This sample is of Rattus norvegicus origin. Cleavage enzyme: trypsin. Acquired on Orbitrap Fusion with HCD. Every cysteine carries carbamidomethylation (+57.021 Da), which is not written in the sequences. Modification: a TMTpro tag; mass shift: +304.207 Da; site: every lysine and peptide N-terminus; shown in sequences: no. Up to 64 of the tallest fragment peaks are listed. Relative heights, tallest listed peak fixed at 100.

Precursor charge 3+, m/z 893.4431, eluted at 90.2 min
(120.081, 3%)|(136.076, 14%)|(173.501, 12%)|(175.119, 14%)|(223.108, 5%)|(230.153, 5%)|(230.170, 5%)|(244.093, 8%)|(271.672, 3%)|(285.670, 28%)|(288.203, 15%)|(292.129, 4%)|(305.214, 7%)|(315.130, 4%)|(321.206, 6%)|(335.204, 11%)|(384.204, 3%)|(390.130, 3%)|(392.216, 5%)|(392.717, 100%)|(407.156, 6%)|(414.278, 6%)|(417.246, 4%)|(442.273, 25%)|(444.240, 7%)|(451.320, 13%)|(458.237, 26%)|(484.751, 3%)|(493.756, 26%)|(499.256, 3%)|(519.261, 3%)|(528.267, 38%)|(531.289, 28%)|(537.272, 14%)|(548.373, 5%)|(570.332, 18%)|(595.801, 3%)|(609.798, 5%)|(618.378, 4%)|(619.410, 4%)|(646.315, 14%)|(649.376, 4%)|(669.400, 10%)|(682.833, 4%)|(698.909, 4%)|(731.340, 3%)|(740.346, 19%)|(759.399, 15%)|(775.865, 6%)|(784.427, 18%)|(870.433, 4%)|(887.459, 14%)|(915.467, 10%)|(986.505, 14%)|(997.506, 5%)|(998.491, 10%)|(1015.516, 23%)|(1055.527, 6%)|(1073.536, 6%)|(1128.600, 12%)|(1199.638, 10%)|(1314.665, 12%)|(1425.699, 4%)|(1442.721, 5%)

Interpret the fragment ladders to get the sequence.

Precursor at m/z 893.4431 and 3+, hence neutral mass 2677.307 Da.

y series, reading in from the C-terminus, initial value water plus a proton (19.018):
y1 175.119: +156.101 = R
y2 288.203: +113.084 = L/I
y3 417.246: +129.043 = E
y4 531.289: +114.043 = N
y5 646.315: +115.026 = D
y6 759.399: +113.084 = L/I
y7 887.459: +128.060 = Q
y8 1015.516: +128.057 = Q
y9 1128.600: +113.084 = L/I
y10 1199.638: +71.038 = A
y11 1314.665: +115.027 = D
y12 1442.721: +128.056 = Q
Interval from the last y ion to the full peptide (MH+): 1235.59 = residues not identified by this step

b series, N-terminal end first, starting from the mass of a proton (1.007):
b1 442.273: +441.266 = H with the terminal +304.21
b2 570.332: +128.059 = Q
b3 669.400: +99.068 = V
b4 784.427: +115.027 = D
b5 915.467: +131.040 = M
b6 986.505: +71.038 = A
b7 1073.536: +87.031 = S

b 1073.536 plus y 1442.721 differs from the neutral mass plus two protons by 163.07 = Y

With a calculated mass of 2677.309 Da, HQVDMASYQDAIQQLDNELR is the matched peptide. These steps cannot tell L from I.

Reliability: 99%
Peak identities:
- y1+, 175.119
- y2+, 288.203
- y3+, 417.246
- y4+, 531.289
- y5+, 646.315
- y6+, 759.399
- y7+, 887.459
- y8+, 1015.516
- y9+, 1128.600
- y10+, 1199.638
- y11+, 1314.665
- y12+, 1442.721
- b1+, 442.273
- b2+, 570.332
- b2++, 285.670
- b3+, 669.400
- b3++, 335.204
- b4+, 784.427
- b4++, 392.717
- b5+, 915.467
- b5++, 458.237
- b6+, 986.505
- b6++, 493.756
- b7+, 1073.536
- b7++, 537.272
- b9++, 682.833
- b10++, 740.346
- b11++, 775.865
- y7-NH3+, 870.433
- y8-H2O+, 997.506
- y8-NH3+, 998.491
- y8-H2O++, 499.256
- y12-NH3+, 1425.699
- b4-NH3++, 384.204
- b6-H2O++, 484.751
- b7-H2O+, 1055.527
- b7-H2O++, 528.267
- b8-H2O++, 609.798
- b10-H2O++, 731.340
- a1+, 414.278
- QD internal, 244.093
- YQ internal, 292.129
- QDA internal, 315.130
- YQD internal, 407.156
- Y immonium, 136.076
- tag ion, 305.214